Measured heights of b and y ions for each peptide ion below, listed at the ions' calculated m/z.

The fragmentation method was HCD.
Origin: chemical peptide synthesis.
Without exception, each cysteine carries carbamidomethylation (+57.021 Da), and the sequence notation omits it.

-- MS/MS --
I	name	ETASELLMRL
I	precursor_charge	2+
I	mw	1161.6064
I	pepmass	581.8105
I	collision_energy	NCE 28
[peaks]
132.102|14 (y1+)
231.098|16 (b2+)
288.203|25 (y2+)
302.135|6 (b3+)
419.243|56 (y3+)
516.263|12 (b9++)
518.209|4 (b5+)
532.328|96 (y4+)
631.293|3 (b6+)
645.412|100 (y5+)
744.377|3 (b7+)
774.454|57 (y6+)
861.486|72 (y7+)
932.523|76 (y8+)
1031.519|10 (b9+)
1033.571|4 (y9+)

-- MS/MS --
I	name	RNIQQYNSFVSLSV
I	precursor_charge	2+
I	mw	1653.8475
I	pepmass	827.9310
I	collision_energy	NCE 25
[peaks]
118.086|3 (y1+)
205.118|67 (y2+)
271.151|2 (b2+)
318.202|17 (y3+)
384.235|10 (b3+)
405.234|24 (y4+)
459.233|3 (b7++)
502.749|24 (b8++)
504.303|11 (y5+)
512.294|22 (b4+)
576.283|46 (b9++)
625.817|63 (b10++)
640.353|24 (b5+)
669.333|56 (b11++)
725.875|10 (b12++)
769.392|41 (b13++)
803.416|22 (b6+)
917.459|26 (b7+)
1004.491|31 (b8+)
1151.559|52 (b9+)
1250.628|100 (b10+)
1337.660|33 (b11+)
1450.744|17 (b12+)

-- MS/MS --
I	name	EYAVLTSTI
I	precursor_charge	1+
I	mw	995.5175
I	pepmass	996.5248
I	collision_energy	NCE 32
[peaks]
233.150|9 (y2+)
293.113|38 (b2+)
364.150|100 (b3+)
421.229|4 (y4+)
463.219|24 (b4+)
576.303|8 (b5+)
677.350|4 (b6+)

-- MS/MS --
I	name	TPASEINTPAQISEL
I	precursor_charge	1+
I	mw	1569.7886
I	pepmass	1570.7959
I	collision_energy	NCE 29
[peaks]
270.145|4 (b3+)
357.177|4 (b4+)
486.219|20 (b5+)
589.319|6 (y5+)
599.304|26 (b6+)
660.356|1 (y6+)
713.346|32 (b7+)
757.409|100 (y7+)
814.394|66 (b8+)
858.457|24 (y8+)
911.447|2 (b9+)
972.500|11 (y9+)
982.484|14 (b10+)
1085.584|4 (y10+)
1110.543|26 (b11+)
1223.627|35 (b12+)
1301.658|2 (y12+)
1310.659|6 (b13+)
1439.701|7 (b14+)
1469.748|2 (y14+)